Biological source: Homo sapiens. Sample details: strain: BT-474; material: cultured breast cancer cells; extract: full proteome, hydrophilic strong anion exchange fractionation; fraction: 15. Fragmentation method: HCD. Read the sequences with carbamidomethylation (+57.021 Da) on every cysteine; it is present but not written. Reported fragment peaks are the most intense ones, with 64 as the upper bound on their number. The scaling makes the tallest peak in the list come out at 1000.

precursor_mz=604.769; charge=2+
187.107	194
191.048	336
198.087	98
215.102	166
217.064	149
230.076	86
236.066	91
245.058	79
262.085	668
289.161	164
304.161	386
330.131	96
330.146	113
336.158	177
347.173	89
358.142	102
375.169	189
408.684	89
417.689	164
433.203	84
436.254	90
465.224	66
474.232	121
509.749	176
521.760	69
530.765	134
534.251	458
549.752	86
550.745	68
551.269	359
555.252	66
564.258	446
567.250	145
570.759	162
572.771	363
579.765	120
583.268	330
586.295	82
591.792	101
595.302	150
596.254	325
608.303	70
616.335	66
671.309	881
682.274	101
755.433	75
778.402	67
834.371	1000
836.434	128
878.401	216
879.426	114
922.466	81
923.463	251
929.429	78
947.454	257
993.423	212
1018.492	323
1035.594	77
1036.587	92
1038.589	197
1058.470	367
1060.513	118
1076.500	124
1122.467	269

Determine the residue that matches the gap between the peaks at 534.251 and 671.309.
The separation is 137.058, consistent with histidine (H) at residue mass 137.059.

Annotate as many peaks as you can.
304.161 = y2 +ER, 433.203 = y3 +E, 534.251 = y4 +T, 671.309 = y5 +H, 336.158 = y5^2, 834.371 = y6 +Y, 417.689 = y6^2, 947.454 = y7 +L, 474.232 = y7^2, 1018.492 = y8 +A, 509.749 = y8^2, 191.048 = b1 +(carb)-M(ox), 262.085 = b2 +A, 375.169 = b3 +L, 408.684 = y6-H2O^2, 465.224 = y7-H2O^2, 198.087 = b2-CH4SO, 347.173 = a3, 572.771 = parent-CH4SO^2, 596.254 = parent-NH3^2

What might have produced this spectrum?
(carb)-M(ox)ALYHTEER
Confidence: 0.99

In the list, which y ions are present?
y2, y3, y4, y5, y6, y7 and y8.

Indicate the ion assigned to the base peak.
m/z: 834.371 | Ion: y6 | Description: the last 6 residues (YHTEER), charge 1+